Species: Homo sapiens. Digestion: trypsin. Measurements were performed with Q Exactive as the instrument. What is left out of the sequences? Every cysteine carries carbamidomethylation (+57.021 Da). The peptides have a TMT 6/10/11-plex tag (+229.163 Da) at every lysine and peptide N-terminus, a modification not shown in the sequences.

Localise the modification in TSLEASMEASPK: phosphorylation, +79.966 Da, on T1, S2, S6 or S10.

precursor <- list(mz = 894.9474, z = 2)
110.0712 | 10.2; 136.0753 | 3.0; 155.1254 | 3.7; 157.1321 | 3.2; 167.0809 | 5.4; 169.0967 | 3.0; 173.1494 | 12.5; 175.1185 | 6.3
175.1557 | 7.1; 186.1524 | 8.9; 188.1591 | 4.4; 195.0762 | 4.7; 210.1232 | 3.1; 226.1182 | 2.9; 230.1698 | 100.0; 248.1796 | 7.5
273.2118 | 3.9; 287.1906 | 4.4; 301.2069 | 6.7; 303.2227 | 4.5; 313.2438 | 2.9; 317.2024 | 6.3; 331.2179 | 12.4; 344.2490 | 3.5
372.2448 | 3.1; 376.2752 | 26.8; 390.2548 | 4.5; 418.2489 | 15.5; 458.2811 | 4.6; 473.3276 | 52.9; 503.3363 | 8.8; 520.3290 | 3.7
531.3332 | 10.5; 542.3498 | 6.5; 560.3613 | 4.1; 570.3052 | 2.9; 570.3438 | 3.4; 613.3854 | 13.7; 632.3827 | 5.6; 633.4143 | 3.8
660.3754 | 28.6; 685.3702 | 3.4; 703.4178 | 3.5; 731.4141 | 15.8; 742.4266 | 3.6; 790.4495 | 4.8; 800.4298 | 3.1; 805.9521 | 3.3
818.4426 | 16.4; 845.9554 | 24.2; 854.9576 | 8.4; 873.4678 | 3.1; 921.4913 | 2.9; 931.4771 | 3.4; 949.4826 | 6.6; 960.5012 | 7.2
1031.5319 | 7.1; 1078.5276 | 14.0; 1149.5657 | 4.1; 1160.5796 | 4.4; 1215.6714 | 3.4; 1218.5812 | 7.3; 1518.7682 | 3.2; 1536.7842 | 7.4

S10 is the modified position, so the peptide reads TSLEASMEAS(+79.97)PK. On the basis of b6 at 818.4426, b7 at 949.4826 and b8 at 1078.5276, the site that fits is S10, not S6. There is a fit between b4 at 660.3754, b5 at 731.4141 and b6 at 818.4426 and S10, and none between b4 at 660.3754, b5 at 731.4141 and b6 at 818.4426 and S2. b4 at 660.3754, b5 at 731.4141 and b6 at 818.4426 can be explained by S10 but not by T1.

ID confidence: near certain, 99%
Identified fragments: 376.28 y1, 473.33 y2, 331.22 b1, 418.25 b2, 531.33 b3, 660.38 b4, 731.41 b5, 818.44 b6, 949.48 b7, 1078.53 b8, 1149.57 b9, 542.35 y3-H3PO4, 613.39 y4-H3PO4, 742.43 y5-H3PO4, 873.47 y6-H3PO4, 960.50 y7-H3PO4, 1031.53 y8-H3PO4, 1160.58 y9-H3PO4, 800.43 b6-H2O, 931.48 b7-H2O, 1218.58 b10-H3PO4, 303.22 a1, 390.25 a2, 503.34 a3, 632.38 a4, 703.42 a5, 790.45 a6, 921.49 a7, 845.96 precursor-H3PO4++, 230.17 whole tag